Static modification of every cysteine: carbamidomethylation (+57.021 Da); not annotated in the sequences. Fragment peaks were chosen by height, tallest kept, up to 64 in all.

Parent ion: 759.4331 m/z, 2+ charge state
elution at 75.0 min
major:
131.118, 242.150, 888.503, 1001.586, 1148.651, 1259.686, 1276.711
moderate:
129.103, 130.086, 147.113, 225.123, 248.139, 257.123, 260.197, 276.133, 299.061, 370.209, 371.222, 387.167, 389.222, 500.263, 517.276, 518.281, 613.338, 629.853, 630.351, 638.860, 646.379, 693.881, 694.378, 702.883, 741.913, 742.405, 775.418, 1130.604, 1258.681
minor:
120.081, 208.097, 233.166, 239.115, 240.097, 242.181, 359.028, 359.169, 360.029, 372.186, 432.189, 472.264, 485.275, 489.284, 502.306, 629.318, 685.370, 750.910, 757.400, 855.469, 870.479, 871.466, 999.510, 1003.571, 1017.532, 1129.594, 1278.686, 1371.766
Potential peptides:
1) LQQFLLEKEELK: 99%
Modified residues: none; Molecular formula: C70H116N16O21; Theoretical neutral mass: 1516.8501 Da; Intensity explained: 67%; Bond coverage: 10 of 11; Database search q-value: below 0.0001; Precursor neutral mass: 1516.852 Da
Fragment annotation: 147.113 (y1 +K), 260.197 (y2 +L), 518.281 (y4 +EE), 646.379 (y5 +K), 775.418 (y6 +E), 888.503 (y7 +L), 1001.586 (y8 +L), 1148.651 (y9 +F), 1276.711 (y10 +Q), 638.860 (y10^2), 702.883 (y11^2 +Q), 242.150 (b2 +LQ), 370.209 (b3 +Q), 517.276 (b4 +F), 129.103 (y1-H2O), 130.086 (y1-NH3), 1259.686 (y10-NH3), 629.853 (y10-H2O^2), 693.881 (y11-H2O^2), 694.378 (y11-NH3^2), 225.123 (b2-NH3), 613.338 (b5-NH3), 489.284 (a4), 248.139 (int QF-CO), 257.123 (int QQ), 276.133 (int QF), 120.081 (imm. F)

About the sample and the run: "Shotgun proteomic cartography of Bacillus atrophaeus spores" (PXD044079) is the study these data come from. In terms of species, the sample is from Bacillus atrophaeus ATCC 9372. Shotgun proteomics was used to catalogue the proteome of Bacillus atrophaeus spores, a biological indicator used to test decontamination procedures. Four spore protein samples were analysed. Sample conditions: strain: ATCC 9372; material: spores; extract: SDS-PAGE single band, trypsin digest. Proteins were subjected to digestion with trypsin. MS instrument: Q Exactive HF.